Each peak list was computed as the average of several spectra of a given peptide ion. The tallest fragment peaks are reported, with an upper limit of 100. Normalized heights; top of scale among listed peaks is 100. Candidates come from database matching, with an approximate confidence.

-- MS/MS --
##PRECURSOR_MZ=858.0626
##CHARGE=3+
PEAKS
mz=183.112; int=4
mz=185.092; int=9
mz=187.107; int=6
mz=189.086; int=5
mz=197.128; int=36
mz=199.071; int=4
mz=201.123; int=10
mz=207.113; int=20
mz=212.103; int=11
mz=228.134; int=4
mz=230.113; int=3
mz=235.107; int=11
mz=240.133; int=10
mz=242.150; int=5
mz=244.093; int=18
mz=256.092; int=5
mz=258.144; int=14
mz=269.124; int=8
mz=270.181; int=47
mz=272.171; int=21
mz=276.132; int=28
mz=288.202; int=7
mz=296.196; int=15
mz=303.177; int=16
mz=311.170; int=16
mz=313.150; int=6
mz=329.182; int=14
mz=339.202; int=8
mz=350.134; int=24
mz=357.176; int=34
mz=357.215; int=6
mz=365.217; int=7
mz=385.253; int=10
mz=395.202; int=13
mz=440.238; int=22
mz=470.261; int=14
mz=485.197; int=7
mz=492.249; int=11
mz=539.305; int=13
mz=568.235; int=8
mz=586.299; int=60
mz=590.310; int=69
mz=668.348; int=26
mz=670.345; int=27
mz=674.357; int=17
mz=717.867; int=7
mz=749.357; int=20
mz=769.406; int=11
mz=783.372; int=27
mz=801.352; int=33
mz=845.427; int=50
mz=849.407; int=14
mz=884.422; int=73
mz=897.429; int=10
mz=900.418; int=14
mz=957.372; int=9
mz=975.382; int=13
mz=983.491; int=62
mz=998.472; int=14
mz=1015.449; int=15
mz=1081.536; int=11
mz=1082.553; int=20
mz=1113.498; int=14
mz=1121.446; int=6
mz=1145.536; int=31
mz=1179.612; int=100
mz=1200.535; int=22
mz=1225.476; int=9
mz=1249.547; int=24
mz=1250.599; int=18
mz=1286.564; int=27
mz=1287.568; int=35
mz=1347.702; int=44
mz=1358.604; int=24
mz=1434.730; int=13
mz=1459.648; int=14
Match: DTGPNTGGM[Oxidation]GAYSPAPVVTDEVHQR
Confidence: 99%
Mods: oxidation on M9
Formula: C107H166N32O40S
Monoisotopic mass: 2571.1660 Da
Explained intensity: 48%
Assigned peaks: {"y2 +QR": 303.177, "y3 +H": 440.238, "y4 +V": 539.305, "y5 +E": 668.348, "y6 +D": 783.372, "y7 +T": 884.422, "y8 +V": 983.491, "y8^2": 492.249, "y9 +V": 1082.553, "y10 +P": 1179.612, "y10^2": 590.310, "y12 +PA": 1347.702, "y12^2": 674.357, "y13 +S": 1434.730, "y13^2": 717.867, "b5": 485.197, "b11": 975.382, "b13 +YS": 1225.476, "b2-18": 199.071, "b3-18": 256.092, "b6-18": 568.235, "b11-18": 957.372, "a2": 189.086, "int. VT-18": 183.112, "int. SP": 185.092, "int. PV": 197.128, "int. VT": 201.123, "int. AY-28": 207.113, "int. PN": 212.103, "int. AY": 235.107, "int. GPN": 269.124, "int. PVV": 296.196, "int. PNT": 313.150, "int. PAPV": 365.217}

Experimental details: The material is from Escherichia coli. Fragmentation by HCD.